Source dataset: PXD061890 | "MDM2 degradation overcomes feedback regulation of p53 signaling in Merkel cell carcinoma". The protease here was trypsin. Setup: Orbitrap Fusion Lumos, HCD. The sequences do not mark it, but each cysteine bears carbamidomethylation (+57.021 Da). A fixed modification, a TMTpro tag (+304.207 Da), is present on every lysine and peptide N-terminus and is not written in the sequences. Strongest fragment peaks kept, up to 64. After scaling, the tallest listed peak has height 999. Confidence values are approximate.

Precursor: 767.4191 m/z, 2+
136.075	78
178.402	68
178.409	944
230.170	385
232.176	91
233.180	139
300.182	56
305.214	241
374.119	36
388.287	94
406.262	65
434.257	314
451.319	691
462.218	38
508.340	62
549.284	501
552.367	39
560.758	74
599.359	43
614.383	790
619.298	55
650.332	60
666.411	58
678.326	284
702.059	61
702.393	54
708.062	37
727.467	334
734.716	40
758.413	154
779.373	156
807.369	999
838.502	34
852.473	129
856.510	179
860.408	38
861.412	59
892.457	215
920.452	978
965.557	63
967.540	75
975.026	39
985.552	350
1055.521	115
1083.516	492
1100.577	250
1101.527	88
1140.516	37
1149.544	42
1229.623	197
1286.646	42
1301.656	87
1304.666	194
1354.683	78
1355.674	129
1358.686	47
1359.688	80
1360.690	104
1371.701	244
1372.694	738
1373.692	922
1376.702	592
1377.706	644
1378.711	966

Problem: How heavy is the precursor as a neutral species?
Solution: 1532.824 Da = 2 × (m/z − 1.00728).

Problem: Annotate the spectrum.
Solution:
- imm(Y), 136.075
- cleaved tag, 305.214
- DEE internal, 374.119
- a_1, 406.262
- b_1, 434.257
- y_1, 451.319
- b_2, 549.284
- y_2, 614.383
- a_3, 650.332
- b_3, 678.326
- y_3, 727.467
- precursor-H2O++, 758.413
- a_4, 779.373
- b_4, 807.369
- y_4-H2O, 838.502
- y_4, 856.510
- a_5, 892.457
- b_5, 920.452
- y_5-H2O, 967.540
- y_5, 985.552
- a_6, 1055.521
- b_6, 1083.516
- y_6, 1100.577

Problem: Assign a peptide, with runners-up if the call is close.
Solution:
1. EDEEIYK | 99%

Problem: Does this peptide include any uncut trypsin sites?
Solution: Count: 0.

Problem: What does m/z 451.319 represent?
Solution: The ion y_1 accounts for m/z 451.319: the last residue (K), charge 1+.

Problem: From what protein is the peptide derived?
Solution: Menin (MEN1, O00255), residues 356 to 362.

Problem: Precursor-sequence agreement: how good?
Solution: The calculated value is m/z 767.4182, and the resulting error is +1.1 ppm.